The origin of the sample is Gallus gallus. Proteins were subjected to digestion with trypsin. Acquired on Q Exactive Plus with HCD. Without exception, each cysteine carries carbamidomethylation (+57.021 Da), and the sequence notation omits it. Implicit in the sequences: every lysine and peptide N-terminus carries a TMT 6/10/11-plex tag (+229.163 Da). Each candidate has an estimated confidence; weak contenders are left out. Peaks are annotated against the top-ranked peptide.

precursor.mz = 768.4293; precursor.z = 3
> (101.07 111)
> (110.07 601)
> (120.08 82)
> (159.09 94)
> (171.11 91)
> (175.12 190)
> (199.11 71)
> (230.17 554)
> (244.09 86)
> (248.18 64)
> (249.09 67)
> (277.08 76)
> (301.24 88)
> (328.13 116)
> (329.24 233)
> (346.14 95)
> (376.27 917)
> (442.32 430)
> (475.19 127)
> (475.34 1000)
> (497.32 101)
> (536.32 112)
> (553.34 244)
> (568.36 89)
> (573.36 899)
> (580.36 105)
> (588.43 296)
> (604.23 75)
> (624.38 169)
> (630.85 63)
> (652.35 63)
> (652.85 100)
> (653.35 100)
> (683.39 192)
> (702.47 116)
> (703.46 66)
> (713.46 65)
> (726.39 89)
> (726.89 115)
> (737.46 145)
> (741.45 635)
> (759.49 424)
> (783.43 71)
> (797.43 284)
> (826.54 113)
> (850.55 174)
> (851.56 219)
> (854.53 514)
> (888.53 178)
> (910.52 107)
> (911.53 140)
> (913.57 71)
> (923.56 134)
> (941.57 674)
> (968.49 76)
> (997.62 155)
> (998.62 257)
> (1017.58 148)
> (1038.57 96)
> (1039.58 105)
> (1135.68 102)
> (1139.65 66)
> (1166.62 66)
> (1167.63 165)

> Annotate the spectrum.
mz,ion
376.27,y1 +K
475.34,y2 +V
588.43,y3 +I
702.47,y4 +N
759.49,y5 +G
888.53,y6 +E
1017.58,y7 +E
329.24,b1 +V
442.32,b2 +L
573.36,b3 +M
741.45,b5 +PA
854.53,b6 +L
941.57,b7 +S
923.56,b7-H2O
301.24,a1
713.46,a5
826.54,a6
171.11,internal-PT-CO
199.11,internal-PT
277.08,internal-M(+15.99)E
328.13,internal-PTM(+15.99)-H2O
346.14,internal-PTM(+15.99)
475.19,internal-PTM(+15.99)E
604.23,internal-PTM(+15.99)EE
230.17,cleaved tag

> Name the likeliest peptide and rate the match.
1. VLMPALSPTM(+15.99)EEGNIVK, probability 0.99